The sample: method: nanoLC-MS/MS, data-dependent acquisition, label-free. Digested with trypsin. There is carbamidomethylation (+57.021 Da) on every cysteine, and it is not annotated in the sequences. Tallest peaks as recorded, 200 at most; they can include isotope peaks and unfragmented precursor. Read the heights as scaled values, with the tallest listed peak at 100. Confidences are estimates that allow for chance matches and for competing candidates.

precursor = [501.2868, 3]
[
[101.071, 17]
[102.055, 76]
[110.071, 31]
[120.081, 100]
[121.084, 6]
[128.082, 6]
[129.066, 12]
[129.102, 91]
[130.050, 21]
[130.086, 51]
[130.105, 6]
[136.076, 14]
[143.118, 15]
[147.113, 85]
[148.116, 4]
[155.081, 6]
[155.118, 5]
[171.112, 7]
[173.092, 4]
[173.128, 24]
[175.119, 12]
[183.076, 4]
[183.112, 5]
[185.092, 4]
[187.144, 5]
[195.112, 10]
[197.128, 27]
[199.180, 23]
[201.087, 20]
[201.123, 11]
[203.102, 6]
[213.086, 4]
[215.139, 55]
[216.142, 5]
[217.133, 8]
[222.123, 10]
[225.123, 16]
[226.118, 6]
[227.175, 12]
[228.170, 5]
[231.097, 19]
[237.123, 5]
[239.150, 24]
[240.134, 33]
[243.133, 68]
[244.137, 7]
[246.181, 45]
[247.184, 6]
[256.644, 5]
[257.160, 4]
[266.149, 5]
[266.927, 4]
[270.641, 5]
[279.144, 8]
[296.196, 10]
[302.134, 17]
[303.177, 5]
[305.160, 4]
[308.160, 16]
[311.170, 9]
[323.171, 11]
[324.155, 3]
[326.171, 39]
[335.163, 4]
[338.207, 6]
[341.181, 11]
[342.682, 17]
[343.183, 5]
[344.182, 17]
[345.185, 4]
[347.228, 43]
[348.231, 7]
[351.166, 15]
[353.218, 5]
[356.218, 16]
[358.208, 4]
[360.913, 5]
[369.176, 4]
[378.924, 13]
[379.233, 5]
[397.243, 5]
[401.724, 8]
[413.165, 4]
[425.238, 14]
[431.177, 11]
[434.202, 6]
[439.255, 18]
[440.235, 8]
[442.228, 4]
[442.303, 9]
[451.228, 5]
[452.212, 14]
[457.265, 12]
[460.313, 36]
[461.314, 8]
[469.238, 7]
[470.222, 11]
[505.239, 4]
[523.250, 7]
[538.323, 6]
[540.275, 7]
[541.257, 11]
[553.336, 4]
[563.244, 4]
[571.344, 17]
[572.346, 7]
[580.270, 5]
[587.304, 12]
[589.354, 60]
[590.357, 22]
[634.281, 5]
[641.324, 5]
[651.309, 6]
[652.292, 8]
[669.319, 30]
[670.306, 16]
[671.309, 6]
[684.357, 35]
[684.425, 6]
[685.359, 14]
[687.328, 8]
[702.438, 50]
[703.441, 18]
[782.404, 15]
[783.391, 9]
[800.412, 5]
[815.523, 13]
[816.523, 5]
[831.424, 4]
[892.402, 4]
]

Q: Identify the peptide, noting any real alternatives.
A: QKTEAELLELTVK
Posterior probability: 99%
Alternatives: none

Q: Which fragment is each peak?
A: y1 = 147.113, y2 = 246.181, y3 = 347.228, y4 = 460.313, y5 = 589.354, y6 = 702.438, y7 = 815.523, b2 = 257.160, b3 = 358.208, b6 = 687.328, b7 = 800.412, y1-H2O = 129.102, y1-NH3 = 130.086, y2-H2O = 228.170, y4-H2O = 442.303, y5-H2O = 571.344, y6-H2O = 684.425, b2-H2O = 239.150, b2-NH3 = 240.134, b2-H2O++ = 120.081, b3-NH3 = 341.181, b4-H2O = 469.238, b4-NH3 = 470.222, b5-H2O = 540.275, b5-NH3 = 541.257, b5-H2O++ = 270.641, b6-H2O = 669.319, b6-NH3 = 670.306, b6-H2O++ = 335.163, b7-H2O = 782.404, b7-NH3 = 783.391, a1 = 101.071, internal-EA-CO = 173.092, internal-TV-CO = 173.128, internal-EA-H2O = 183.076, internal-TV-H2O = 183.112, internal-LT-CO = 187.144, internal-LT-H2O = 197.128, internal-LL-CO = 199.180, internal-EA = 201.087, internal-TV = 201.123, internal-TE-CO = 203.102, internal-TE-H2O = 213.086, internal-LT = 215.139, internal-EL-H2O = 225.123, internal-LL = 227.175, internal-TE = 231.097, internal-EL = 243.133, internal-TEA = 302.134, internal-ELT-H2O = 326.171, internal-ELL-H2O = 338.207, internal-ELT = 344.182, internal-ELL = 356.218, internal-TEAE = 431.177, internal-LELT = 457.265, Imm-E = 102.055, y1-H2O iso1 = 130.105, y1 iso1 = 148.116, internal-LT iso1 = 216.142, internal-EL iso1 = 244.137, y2 iso1 = 247.184, internal-ELT iso1 = 345.185, y3 iso1 = 348.231, y4 iso1 = 461.314, y5-H2O iso1 = 572.346, y5 iso1 = 590.357, b6-NH3 iso1 = 671.309, y6 iso1 = 703.441, y7 iso1 = 816.523